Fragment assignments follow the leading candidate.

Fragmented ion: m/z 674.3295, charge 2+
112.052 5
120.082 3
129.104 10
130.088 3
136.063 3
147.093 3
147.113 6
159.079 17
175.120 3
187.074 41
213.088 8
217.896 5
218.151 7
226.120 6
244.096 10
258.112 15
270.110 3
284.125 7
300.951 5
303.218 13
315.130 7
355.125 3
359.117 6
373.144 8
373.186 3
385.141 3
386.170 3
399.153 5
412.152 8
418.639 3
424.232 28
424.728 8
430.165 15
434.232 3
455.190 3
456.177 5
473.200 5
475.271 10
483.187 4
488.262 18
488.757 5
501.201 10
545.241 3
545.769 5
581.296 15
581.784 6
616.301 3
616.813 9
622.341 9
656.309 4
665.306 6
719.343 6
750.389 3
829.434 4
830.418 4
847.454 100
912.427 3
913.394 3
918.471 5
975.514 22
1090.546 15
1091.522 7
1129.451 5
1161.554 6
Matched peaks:
imm F 120.08
y1-H2O 129.10
y1-NH3 130.09
y1 147.11
a2 159.08
b2 187.07
internal-PQ 226.12
internal-ADG 244.10
b3 258.11
y2 303.22
b4-H2O 355.13
b4 373.14
b5-H2O 412.15
y7 2+ 424.23
b5 430.17
y4 475.27
b6-H2O 483.19
y9 2+ 488.26
b6 501.20
internal-PQFGD 545.24
y10 2+ 545.77
y11 2+ 581.30
y12 2+ 616.81
y5 622.34
y7-H2O 829.43
y7-NH3 830.42
y7 847.45
y9 975.51
y10 1090.55
Matches:
1. DAADGAPQFGDRK - 0.99
Elemental formula: C56H86N18O21
Cleavages seen: 10 of 12
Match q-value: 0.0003
Organism: Brochothrix thermosphacta
Stretches of unproven order: P7-Q8, G10-D11

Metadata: Recorded for this sample: material: bacterial cells; medium: meat simulation medium; time: exponential growth phase. Protein cleavage by trypsin. Instrument = Q Exactive HF-X; fragmentation = HCD.